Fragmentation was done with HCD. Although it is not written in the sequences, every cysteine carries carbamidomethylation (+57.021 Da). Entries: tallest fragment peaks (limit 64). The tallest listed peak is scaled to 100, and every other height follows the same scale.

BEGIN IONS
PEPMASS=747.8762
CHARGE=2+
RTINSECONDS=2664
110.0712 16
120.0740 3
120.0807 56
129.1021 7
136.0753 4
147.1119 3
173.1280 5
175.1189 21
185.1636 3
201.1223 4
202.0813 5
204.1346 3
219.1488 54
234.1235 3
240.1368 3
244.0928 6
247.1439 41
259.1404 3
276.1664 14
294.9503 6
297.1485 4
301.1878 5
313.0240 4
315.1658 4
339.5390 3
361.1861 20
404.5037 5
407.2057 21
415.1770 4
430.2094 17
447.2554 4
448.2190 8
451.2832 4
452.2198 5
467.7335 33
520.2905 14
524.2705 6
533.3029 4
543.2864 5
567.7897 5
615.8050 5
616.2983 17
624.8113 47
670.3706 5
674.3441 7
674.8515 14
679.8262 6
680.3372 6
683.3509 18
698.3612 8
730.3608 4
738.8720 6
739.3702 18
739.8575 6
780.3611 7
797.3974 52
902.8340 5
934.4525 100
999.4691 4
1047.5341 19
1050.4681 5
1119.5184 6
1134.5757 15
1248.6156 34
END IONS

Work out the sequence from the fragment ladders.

The neutral mass calculated from the precursor m/z 747.8762 and charge 2+ is 1493.738 Da.

From a start of water plus a proton (19.018), the y ions read from the C-terminal end:
y1 175.1189: +156.1011 = R
y2 276.1664: +101.0475 = T
y3 407.2057: +131.0393 = M
y4 520.2905: +113.0848 = L/I
y5 683.3509: +163.0604 = Y
y6 797.3974: +114.0465 = N
y7 934.4525: +137.0551 = H
y8 1047.5341: +113.0816 = L/I
y9 1134.5757: +87.0416 = S
y10 1248.6156: +114.0399 = N
Remainder from the last y ion to MH+: 246.13 = a gap (could be F + V, in either order)

b fragments, read from the N-terminus, starting with one proton (1.007):
b2 247.1439: +246.1366 = a gap (could be F + V, in either order)
b3 361.1861: +114.0422 = N
b4 448.2190: +87.0329 = S
b6 698.3612: +250.1422 = a gap (could be H + L/I, in either order)

These steps get as far as (246.1366 Da)NSLHNYLMTR, leaving the gaps open. Leu and Ile weigh the same, so both are written L.

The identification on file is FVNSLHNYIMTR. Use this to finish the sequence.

FV accounts for the 246.1366 gap (calc. 246.137).
The peptide's calculated mass is 1493.745 Da.

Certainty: 0.99
Peak assignments:
- immonium H, 110.0712
- immonium F, 120.0807
- immonium Y, 136.0753
- int(SL-CO), 173.1280
- y1, 175.1189
- int(SL), 201.1223
- int(NS), 202.0813
- a2, 219.1488
- b2, 247.1439
- y2-NH3, 259.1404
- y2, 276.1664
- int(NSL), 315.1658
- b3, 361.1861
- y3, 407.2057
- b4-H2O, 430.2094
- b4, 448.2190
- y7(2+), 467.7335
- y4, 520.2905
- y8(2+), 524.2705
- b5-H2O, 543.2864
- y9(2+), 567.7897
- y10-H2O(2+), 615.8050
- y10-NH3(2+), 616.2983
- y10(2+), 624.8113
- a6, 670.3706
- y11(2+), 674.3441
- y5, 683.3509
- b6, 698.3612
- prec-H2O(2+), 738.8720
- prec-NH3(2+), 739.3702
- y6, 797.3974
- y7, 934.4525
- y8, 1047.5341
- y9, 1134.5757
- y10, 1248.6156